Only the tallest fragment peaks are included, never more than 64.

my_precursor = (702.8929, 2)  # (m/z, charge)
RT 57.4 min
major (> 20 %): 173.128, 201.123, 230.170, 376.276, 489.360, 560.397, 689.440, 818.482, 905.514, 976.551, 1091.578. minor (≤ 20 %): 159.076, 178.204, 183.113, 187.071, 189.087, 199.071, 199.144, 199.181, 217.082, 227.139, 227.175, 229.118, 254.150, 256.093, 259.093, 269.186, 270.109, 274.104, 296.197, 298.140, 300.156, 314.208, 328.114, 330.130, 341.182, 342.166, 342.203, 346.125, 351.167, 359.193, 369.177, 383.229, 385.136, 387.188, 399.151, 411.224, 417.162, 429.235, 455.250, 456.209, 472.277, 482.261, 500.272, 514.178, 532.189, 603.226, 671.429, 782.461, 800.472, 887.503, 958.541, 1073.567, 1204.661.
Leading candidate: SLLDASEEAIK[TMT6plex] (99%)
Modifications: a TMT 6/10/11-plex tag on K11 | Elemental formula: C58[13C]4H106N13[15N]O22 | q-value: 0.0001 | Species: Mus musculus | Precursor neutral mass: 1403.771 Da
Assigned peaks: 376.276: y1, 489.360: y2, 560.397: y3, 689.440: y4, 818.482: y5, 905.514: y6, 976.551: y7, 1091.578: y8, 1204.661: y9, 201.123: b2, 314.208: b3, 429.235: b4, 500.272: b5, 671.429: y4-H2O, 800.472: y5-H2O, 887.503: y6-H2O, 958.541: y7-H2O, 1073.567: y8-H2O, 183.113: b2-H2O, 296.197: b3-H2O, 411.224: b4-H2O, 482.261: b5-H2O, 173.128: a2, 472.277: a5, 159.076: internal AS, 187.071: internal DA, 189.087: internal SE-CO, 199.071: internal SE-H2O, 199.181: internal LL-CO, 217.082: internal SE, 227.175: internal LL, 229.118: internal LD, 256.093: internal DAS-H2O, 259.093: internal EE, 274.104: internal DAS, 300.156: internal LDA, 328.114: internal SEE-H2O, 330.130: internal EEA, 342.203: internal LLD, 346.125: internal SEE, 387.188: internal LDAS, 417.162: internal ASEE, 230.170: cleaved tag

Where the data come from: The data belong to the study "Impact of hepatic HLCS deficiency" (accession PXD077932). The sample comes from Mus musculus. The digestion used trypsin. Which instrument and fragmentation? Orbitrap Fusion Lumos and HCD.